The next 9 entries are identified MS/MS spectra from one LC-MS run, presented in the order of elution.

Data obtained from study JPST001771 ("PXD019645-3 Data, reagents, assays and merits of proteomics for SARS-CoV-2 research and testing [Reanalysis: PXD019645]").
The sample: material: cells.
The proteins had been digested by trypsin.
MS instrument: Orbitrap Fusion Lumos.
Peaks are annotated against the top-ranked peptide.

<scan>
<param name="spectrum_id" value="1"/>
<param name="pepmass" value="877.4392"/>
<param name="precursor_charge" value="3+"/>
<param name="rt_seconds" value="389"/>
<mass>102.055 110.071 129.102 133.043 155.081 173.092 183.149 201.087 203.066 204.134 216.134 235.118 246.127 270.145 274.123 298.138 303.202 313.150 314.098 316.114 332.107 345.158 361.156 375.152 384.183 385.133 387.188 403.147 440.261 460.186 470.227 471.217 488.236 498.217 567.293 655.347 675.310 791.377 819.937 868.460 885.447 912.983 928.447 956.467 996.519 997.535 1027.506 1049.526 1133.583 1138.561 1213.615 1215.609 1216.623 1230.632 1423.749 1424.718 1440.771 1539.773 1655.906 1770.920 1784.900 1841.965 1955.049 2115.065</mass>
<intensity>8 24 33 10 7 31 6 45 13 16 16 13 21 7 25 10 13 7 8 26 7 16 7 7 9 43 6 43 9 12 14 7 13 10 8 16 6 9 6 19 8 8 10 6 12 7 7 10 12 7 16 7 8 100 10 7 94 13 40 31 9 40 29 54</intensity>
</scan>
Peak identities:
- y2, 204.134
- y3, 303.202
- y4, 440.261
- y6, 655.347
- y8, 868.460
- y9, 996.519
- y10, 1133.583
- y10(2+), 567.293
- y11, 1230.632
- y13, 1440.771
- y15, 1655.906
- y16, 1770.920
- y17, 1841.965
- y18, 1955.049
- y19, 2115.065
- y22(2+), 1215.609
- b2, 201.087
- b3, 316.114
- b4, 403.147
- y1-H2O, 129.102
- y11-NH3, 1213.615
- y13-NH3, 1423.749
- y15-NH3(2+), 819.937
- y19-NH3(2+), 1049.526
- b4-H2O, 385.133
- b5-H2O, 498.217
- a2, 173.092
- a4, 375.152
- int DS, 203.066
- int SK, 216.134
- int PH, 235.118
- int IC(+57.02)-CO, 246.127
- int IC(+57.02), 274.123
- int EDS-H2O, 314.098
- int EDS, 332.107
- int C(+57.02)LA, 345.158
- int SIC(+57.02), 361.156
- int LADS, 387.188
- int C(+57.02)LAD, 460.186
- Imm-E, 102.055
- Imm-H, 110.071
- Imm-C(cam), 133.043
Assignment: AEDSIC(+57.02)LADSKPLPHQNVTNHVGK (99%)

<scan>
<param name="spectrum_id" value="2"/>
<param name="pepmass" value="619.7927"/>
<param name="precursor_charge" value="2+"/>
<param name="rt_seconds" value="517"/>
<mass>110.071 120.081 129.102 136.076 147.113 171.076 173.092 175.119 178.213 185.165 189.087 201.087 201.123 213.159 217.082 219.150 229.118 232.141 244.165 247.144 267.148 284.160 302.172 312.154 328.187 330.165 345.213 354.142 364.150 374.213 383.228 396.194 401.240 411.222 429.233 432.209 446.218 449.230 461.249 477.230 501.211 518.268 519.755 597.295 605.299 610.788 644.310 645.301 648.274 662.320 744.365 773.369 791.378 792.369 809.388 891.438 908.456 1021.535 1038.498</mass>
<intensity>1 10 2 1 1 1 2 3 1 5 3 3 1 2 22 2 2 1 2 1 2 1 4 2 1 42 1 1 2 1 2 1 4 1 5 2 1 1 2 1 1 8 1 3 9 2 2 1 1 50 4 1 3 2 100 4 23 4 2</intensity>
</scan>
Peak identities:
- y1, 147.113
- y2, 244.165
- y3, 345.213
- y5, 597.295
- y6, 744.365
- y7, 891.438
- y7(2+), 446.218
- y8, 1038.498
- y8(2+), 519.755
- b2, 201.087
- y1-H2O, 129.102
- y3-NH3, 328.187
- a2, 173.092
- precursor-H2O(2+), 610.788
- Imm-H, 110.071
- Imm-F, 120.081
Assignment: EAFFFHDTPK (90%)

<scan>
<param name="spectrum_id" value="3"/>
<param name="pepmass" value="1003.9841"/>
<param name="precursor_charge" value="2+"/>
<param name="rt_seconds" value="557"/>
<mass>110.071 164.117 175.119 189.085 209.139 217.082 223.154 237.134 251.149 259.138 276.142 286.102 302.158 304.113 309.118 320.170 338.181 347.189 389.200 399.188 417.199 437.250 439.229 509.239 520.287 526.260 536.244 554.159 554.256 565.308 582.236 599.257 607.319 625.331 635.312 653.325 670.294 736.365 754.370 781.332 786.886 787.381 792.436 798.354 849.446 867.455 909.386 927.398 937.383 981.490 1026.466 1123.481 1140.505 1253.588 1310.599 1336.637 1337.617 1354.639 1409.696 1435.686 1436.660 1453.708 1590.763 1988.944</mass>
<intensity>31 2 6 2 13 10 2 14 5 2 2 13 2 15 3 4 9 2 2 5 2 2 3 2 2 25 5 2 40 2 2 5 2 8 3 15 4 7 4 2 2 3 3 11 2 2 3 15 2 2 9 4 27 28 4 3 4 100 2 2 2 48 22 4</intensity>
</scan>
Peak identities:
- y1, 175.119
- y3, 439.229
- y4, 599.257
- y5, 670.294
- y6, 798.354
- y7, 927.398
- y8, 1026.466
- y9, 1140.505
- y10, 1253.588
- y11, 1354.639
- y12, 1453.708
- y13, 1590.763
- b2, 217.082
- b3, 304.113
- b4, 417.199
- b5, 554.256
- b6, 653.325
- b7, 754.370
- b8, 867.455
- b9, 981.490
- y2-NH3, 259.138
- y4-NH3, 582.236
- y6-NH3, 781.332
- y7-H2O, 909.386
- y9-NH3, 1123.481
- y11-H2O, 1336.637
- y11-NH3, 1337.617
- y12-H2O, 1435.686
- y13-H2O(2+), 786.886
- y13-NH3(2+), 787.381
- b3-H2O, 286.102
- b4-H2O, 399.188
- b5-H2O, 536.244
- b6-H2O, 635.312
- b7-H2O, 736.365
- b8-H2O, 849.446
- a2, 189.085
- a4, 389.200
- a5, 526.260
- a6, 625.331
- int HV-CO, 209.139
- int IH-CO, 223.154
- int HV, 237.134
- int IH, 251.149
- int SIH-H2O, 320.170
- int SIH, 338.181
- int SIHV, 437.250
- Imm-H, 110.071
Assignment: SESIHVTLNVEQAC(+57.02)YTR (99%)

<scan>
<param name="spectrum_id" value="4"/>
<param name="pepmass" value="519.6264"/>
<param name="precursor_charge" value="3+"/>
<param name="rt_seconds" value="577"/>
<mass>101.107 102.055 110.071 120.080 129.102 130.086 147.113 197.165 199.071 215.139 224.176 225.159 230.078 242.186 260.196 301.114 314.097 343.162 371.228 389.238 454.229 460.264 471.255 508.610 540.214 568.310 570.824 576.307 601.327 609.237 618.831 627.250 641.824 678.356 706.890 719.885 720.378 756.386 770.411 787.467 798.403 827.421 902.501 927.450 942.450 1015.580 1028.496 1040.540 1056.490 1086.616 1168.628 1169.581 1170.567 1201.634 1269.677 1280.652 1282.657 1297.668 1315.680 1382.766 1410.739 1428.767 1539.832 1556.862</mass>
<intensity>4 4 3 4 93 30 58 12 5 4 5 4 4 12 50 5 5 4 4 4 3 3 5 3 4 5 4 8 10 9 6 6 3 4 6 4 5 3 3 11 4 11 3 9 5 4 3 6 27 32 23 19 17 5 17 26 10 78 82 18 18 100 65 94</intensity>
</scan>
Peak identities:
- y1, 147.113
- y2, 260.196
- y3, 389.238
- y6, 787.467
- y7, 902.501
- y8, 1015.580
- y9, 1086.616
- y10, 1201.634
- y10(2+), 601.327
- y11, 1315.680
- y12, 1428.767
- b2, 242.186
- b4, 471.255
- b7, 770.411
- b10, 1168.628
- b11, 1297.668
- b12, 1410.739
- y1-H2O, 129.102
- y1-NH3, 130.086
- y3-H2O, 371.228
- b2-H2O, 224.176
- b2-NH3, 225.159
- b4-NH3, 454.229
- b10-NH3(2+), 576.307
- b11-NH3, 1280.652
- a1, 101.107
- a11, 1269.677
- a12, 1382.766
- precursor, 1556.862
- int ND, 230.078
- int NDA, 301.114
- int LND, 343.162
- Imm-E, 102.055
Assignment: KLNDALDRLEELK (99%)

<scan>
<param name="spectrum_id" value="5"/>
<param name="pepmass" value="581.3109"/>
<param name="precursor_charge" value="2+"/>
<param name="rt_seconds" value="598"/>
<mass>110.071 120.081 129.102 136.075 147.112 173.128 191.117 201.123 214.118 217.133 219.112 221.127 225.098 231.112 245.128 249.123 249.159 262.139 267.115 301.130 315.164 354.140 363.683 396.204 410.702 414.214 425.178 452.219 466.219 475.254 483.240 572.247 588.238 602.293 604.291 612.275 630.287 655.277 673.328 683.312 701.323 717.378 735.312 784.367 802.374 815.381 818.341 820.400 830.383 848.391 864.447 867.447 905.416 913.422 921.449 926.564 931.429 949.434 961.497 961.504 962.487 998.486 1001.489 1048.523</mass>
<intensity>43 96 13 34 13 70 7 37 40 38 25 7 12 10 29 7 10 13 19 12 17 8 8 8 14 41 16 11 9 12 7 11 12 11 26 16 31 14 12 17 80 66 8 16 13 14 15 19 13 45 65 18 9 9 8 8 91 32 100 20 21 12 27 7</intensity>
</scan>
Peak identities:
- y1, 147.112
- y2, 262.139
- y4, 475.254
- y5, 604.291
- y6, 717.378
- y7, 864.447
- y8, 961.497
- y9, 1048.523
- b2, 201.123
- y1-H2O, 129.102
- b9-NH3, 998.486
- a2, 173.128
- Imm-F, 120.081
Assignment: LSPFIENVDK (99%)

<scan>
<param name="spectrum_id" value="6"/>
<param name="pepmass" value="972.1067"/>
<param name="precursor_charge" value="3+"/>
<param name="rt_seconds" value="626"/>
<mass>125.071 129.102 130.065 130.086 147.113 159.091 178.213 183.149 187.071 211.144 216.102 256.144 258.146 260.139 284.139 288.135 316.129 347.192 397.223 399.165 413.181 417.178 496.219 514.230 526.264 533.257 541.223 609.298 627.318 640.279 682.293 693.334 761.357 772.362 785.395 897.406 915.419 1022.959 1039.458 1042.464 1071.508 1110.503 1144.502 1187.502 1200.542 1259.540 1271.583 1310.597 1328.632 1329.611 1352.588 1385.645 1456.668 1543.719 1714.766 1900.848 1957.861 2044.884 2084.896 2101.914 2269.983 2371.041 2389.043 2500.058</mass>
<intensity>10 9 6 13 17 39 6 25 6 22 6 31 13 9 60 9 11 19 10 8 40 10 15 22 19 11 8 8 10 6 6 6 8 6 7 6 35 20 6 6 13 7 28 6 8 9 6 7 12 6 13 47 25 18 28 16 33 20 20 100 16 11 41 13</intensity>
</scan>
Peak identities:
- y1, 147.113
- y3, 347.192
- y5, 533.257
- y7, 761.357
- y9, 915.419
- y12, 1271.583
- y13, 1328.632
- y14, 1385.645
- y14(2+), 693.334
- y15, 1456.668
- y16, 1543.719
- y16(2+), 772.362
- y20, 1900.848
- y21, 1957.861
- y22, 2044.884
- y22(2+), 1022.959
- y23, 2101.914
- y24(2+), 1144.502
- y25, 2389.043
- y26(2+), 1259.540
- y27(2+), 1352.588
- b2, 211.144
- b3, 397.223
- b4, 526.264
- b5, 627.318
- b10, 1071.508
- b11, 1200.542
- b18, 1714.766
- y1-H2O, 129.102
- y1-NH3, 130.086
- y2-H2O, 258.146
- y9-H2O, 897.406
- y13-H2O, 1310.597
- y23-NH3, 2084.896
- y23-H2O(2+), 1042.464
- y24-H2O, 2269.983
- y25-H2O, 2371.041
- y26-H2O, 2500.058
- b5-H2O, 609.298
- a2, 183.149
- int GE, 187.071
- int PW-CO, 256.144
- int TW-CO, 260.139
- int PW, 284.139
- int TW, 288.135
- int WE, 316.129
- int WET-H2O, 399.165
- int PWE, 413.181
- int WET, 417.178
- int PWET, 514.230
- Imm-W, 159.091
Assignment: LPWETWGSGGEGNSAGGAERPGPMGEAEK (99%)

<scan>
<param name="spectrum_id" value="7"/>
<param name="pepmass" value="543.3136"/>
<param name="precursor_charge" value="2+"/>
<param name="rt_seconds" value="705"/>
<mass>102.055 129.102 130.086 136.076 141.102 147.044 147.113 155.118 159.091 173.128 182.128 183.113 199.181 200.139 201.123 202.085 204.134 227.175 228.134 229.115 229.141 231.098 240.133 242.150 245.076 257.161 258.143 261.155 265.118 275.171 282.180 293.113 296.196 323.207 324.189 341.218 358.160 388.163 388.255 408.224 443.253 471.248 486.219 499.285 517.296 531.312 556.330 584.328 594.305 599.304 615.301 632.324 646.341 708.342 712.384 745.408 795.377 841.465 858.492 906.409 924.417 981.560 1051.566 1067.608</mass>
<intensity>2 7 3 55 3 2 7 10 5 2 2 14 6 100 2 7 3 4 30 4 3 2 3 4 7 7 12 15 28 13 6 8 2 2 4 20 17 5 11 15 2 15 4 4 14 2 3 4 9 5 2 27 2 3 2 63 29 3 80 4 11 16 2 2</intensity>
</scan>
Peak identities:
- y1, 147.113
- y2, 275.171
- y3, 388.255
- y4, 517.296
- y5, 632.324
- y6, 745.408
- y7, 858.492
- b2, 228.134
- b3, 341.218
- y1-H2O, 129.102
- y1-NH3, 130.086
- y2-H2O, 257.161
- y2-NH3, 258.143
- y4-H2O, 499.285
- y5-NH3, 615.301
- y7-NH3, 841.465
- b3-H2O, 323.207
- b3-NH3, 324.189
- a2, 200.139
- int LL-CO, 199.181
- int LL, 227.175
- int LQ, 242.150
- int DE, 245.076
- int LDE, 358.160
- int DELQ, 486.219
- Imm-E, 102.055
Assignment: NLLLDELQK (99%)

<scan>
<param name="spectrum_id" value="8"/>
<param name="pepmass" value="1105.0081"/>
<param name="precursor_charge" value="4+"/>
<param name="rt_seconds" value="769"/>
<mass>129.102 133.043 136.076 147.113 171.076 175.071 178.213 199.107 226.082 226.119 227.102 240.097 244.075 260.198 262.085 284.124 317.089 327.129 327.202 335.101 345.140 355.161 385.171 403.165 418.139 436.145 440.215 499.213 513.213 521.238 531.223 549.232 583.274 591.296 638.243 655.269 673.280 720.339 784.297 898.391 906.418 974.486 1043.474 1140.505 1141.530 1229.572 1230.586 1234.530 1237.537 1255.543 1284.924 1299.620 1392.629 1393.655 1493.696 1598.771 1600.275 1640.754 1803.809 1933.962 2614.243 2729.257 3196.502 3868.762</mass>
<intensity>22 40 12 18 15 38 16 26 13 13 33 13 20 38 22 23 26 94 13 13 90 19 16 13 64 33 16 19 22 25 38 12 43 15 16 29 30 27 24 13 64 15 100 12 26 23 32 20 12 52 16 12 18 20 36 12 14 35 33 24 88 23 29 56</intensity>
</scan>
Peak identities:
- y1, 147.113
- y2, 260.198
- y5, 591.296
- y6, 720.339
- y7, 906.418
- y8, 1043.474
- y10, 1229.572
- y11, 1392.629
- y12, 1493.696
- y13, 1640.754
- y14, 1803.809
- y22, 2729.257
- y26, 3196.502
- y26(2+), 1598.771
- y33, 3868.762
- b2, 175.071
- b3, 335.101
- b4, 436.145
- b5, 549.232
- y1-H2O, 129.102
- b3-H2O, 317.089
- b4-H2O, 418.139
- b5-H2O, 531.223
- a5, 521.238
- int PT, 199.107
- int PQ, 226.119
- int PE, 227.102
- int C(+57.02)T-H2O, 244.075
- int C(+57.02)T, 262.085
- int PEG, 284.124
- int PTK, 327.202
- int PQE, 355.161
- int PEGT, 385.171
- int PEGTN, 499.213
- int PQEID, 583.274
- Imm-C(cam), 133.043
- Imm-Y, 136.076
Assignment: SSC(+57.02)TLPEGTNSSPQEIDPTKENQLYFTYSVHWEESDIK (90%)

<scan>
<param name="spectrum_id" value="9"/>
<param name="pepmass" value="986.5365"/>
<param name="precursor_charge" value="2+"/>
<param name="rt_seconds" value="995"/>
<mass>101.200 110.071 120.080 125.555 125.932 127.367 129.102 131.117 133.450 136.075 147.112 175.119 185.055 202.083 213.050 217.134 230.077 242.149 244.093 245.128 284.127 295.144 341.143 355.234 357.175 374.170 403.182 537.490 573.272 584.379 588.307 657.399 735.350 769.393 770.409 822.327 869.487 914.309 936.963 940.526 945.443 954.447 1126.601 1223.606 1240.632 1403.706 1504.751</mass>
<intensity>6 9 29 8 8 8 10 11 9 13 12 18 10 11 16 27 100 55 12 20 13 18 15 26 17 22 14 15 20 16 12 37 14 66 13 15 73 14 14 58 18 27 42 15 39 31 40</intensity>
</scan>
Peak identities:
- y1, 175.119
- y7, 657.399
- y9, 869.487
- y10, 940.526
- y11, 1126.601
- y12, 1240.632
- y13, 1403.706
- y14, 1504.751
- b2, 242.149
- b3, 355.234
- y12-NH3, 1223.606
- int DLGA, 357.175
- Imm-Y, 136.075
Assignment: LQLLTYNWAPDLGAALGR (99%)